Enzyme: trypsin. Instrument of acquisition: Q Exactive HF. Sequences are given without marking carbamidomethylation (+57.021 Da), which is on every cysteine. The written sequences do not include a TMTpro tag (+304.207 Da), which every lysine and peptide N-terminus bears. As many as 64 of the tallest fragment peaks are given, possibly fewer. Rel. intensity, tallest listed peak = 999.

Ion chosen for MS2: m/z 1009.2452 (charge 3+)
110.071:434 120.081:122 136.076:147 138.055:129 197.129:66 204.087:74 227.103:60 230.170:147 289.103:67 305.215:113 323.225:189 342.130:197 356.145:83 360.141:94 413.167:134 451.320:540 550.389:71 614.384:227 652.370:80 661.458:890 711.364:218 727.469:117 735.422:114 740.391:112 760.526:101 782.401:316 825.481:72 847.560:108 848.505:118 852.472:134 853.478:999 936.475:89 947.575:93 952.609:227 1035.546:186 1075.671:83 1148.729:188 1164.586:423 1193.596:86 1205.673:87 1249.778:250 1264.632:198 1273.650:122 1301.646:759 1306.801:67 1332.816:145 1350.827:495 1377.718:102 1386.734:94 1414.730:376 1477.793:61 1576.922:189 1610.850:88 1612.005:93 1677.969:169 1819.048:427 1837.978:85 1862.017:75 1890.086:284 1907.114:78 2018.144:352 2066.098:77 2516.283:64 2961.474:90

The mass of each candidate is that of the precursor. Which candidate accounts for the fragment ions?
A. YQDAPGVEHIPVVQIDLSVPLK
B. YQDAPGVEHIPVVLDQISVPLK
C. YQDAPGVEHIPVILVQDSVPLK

Answer: A
Series b and y, matched ions: 16 for A, 14 for B and 13 for C.

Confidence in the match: very high, 99%
Identified fragments:
  110.071 immonium H
  136.076 immonium Y
  197.129 internal PV
  305.215 cleaved tag
  451.320 y1+
  652.370 internal PVVQID
  661.458 y3+
  711.364 b3+
  760.526 y4+
  782.401 b4+
  847.560 y5+
  936.475 b6+
  1035.546 b7+
  1075.671 y7+
  1164.586 b8+
  1273.650 a9+
  1301.646 b9+
  1386.734 a10+
  1414.730 b10+
  1610.850 b12+
  1612.005 y12+
  1837.978 b14+
  2066.098 b16+